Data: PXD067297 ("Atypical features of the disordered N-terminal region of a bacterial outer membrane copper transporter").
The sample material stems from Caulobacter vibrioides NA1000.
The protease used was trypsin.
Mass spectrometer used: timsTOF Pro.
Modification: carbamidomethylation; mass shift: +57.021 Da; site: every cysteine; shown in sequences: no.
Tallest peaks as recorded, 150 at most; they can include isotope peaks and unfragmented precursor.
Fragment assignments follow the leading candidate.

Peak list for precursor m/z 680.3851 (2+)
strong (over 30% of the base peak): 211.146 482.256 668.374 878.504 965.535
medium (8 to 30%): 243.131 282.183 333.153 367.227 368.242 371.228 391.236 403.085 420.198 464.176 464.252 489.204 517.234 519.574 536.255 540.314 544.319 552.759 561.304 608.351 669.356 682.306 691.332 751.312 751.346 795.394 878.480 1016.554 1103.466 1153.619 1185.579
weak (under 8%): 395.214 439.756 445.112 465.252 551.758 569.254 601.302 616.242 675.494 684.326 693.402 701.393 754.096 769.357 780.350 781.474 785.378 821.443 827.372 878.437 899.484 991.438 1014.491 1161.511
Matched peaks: 668.374 -> y6; 391.236 -> y7^2+; 878.504 -> y8; 439.756 -> y8^2+; 965.535 -> y9; 482.256 -> b5; 464.252 -> b5-H2O; 561.304 -> b6-H2O; 371.228 -> internal AVLS; 465.252 -> b5-H2O 13C
ID: [Gln->pyro-Glu]-QAVLSPLPLGPER
Probability correct: 90%
Modified residues: cyclisation to pyroglutamate on the N-terminus | Molecular formula: C62H102N16O18 | Cleavages seen: 4 of 12 | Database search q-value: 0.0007 | Organism: Caulobacter vibrioides | Stretches of unproven order: Q1-L4, P8-R13